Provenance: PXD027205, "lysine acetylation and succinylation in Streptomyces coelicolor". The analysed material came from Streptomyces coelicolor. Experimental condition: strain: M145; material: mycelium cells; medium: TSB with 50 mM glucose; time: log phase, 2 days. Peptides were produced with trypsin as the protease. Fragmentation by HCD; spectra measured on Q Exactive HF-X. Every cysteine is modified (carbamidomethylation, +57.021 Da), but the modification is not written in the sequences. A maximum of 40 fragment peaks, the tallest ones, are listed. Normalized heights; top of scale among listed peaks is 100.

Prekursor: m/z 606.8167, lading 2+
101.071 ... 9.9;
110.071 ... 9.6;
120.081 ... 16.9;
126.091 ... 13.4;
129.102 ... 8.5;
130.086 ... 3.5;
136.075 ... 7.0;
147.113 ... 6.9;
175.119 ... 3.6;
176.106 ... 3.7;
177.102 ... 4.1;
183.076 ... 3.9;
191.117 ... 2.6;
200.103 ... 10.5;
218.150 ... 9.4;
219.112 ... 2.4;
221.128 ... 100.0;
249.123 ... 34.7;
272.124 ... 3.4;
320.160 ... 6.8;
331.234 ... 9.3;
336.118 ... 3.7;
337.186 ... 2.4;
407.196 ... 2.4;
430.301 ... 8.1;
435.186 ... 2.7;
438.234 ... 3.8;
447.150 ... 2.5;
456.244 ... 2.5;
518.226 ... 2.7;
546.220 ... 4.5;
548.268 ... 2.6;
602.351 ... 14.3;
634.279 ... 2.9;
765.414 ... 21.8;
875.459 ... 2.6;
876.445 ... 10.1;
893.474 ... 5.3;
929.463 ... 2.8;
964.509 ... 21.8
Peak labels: y1 +K (147.113), y2 +A (218.150), y3 +L (331.234), y4 +V (430.301), y6 +GD (602.351), y7 +Y (765.414), y8 +Q (893.474), y9 +A (964.509), b2 +TF (249.123), b3 +A (320.160), y1-H2O (129.102), y1-NH3 (130.086), y8-H2O (875.459), y8-NH3 (876.445), y8-H2O^2+ (438.234), a2 (221.128), internal FA-CO (191.117), internal AQ (200.103), internal FA (219.112), internal GDV (272.124), internal YGD (336.118), internal YGDV (435.186), imm. Q (101.071), imm. F (120.081), imm. Y (136.075)
Best match: TFAQYGDVLAK (99%)
PTMs: none
Elemental formula: C56H85N13O17
Precursor mass error: +0.2 ppm
Explained intensity: 84%
Backbone bonds with an ion: 8 of 10
Protein match: Isocitrate dehydrogenase [NADP] (idh, Q9KZF3)
Location: 278-288
Order not fixed by the main ion series: T1-F2, G6-D7